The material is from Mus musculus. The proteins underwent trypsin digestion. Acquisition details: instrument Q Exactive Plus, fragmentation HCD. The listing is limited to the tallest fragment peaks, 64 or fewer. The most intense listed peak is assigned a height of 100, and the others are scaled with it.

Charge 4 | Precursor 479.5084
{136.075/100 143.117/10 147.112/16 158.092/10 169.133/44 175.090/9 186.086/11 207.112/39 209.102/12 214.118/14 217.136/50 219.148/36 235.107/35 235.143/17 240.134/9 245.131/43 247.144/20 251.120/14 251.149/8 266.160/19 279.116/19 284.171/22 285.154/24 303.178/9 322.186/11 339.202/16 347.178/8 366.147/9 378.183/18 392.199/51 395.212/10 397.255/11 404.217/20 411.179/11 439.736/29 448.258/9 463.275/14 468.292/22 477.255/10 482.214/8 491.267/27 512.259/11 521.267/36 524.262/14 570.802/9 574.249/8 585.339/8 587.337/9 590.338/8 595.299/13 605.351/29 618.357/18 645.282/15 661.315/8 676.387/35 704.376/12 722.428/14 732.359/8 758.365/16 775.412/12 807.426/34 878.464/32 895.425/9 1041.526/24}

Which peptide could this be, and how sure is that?
IMFVVNAVYAMAHALHK
How sure: very high, 99%

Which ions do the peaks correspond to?
147.11: y1+ | 284.17: y2+ | 397.26: y3+ | 468.29: y4+ | 605.35: y5+ | 303.18: y5++ | 676.39: y6+ | 807.43: y7+ | 404.22: y7++ | 878.46: y8+ | 439.74: y8++ | 1041.53: y9+ | 521.27: y9++ | 570.80: y10++ | 245.13: b2+ | 392.20: b3+ | 491.27: b4+ | 590.34: b5+ | 704.38: b6+ | 775.41: b7+ | 266.16: y2-H2O+ | 217.14: a2+ | 463.28: a4+ | 158.09: internal NA-CO | 186.09: internal NA | 207.11: internal YA-CO | 209.10: internal AH | 214.12: internal VN | 219.15: internal FV-CO | 235.11: internal YA | 247.14: internal FV | 251.12: internal MF-CO | 251.15: internal LH | 279.12: internal MF | 285.15: internal VNA | 322.19: internal HAL | 366.15: internal YAM | 378.18: internal MFV | 411.18: internal AMAH | 477.26: internal MFVV | 136.08: imm. Y

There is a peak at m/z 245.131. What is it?
m/z 245.131 represents b2+, namely the first 2 residues (IM), charge 1+.

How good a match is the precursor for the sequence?
Calculation gives m/z 479.5075, hence an error of +1.9 ppm.

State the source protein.
Metabotropic glutamate receptor 3 (Grm3, Q9QYS2), residues 390 to 406.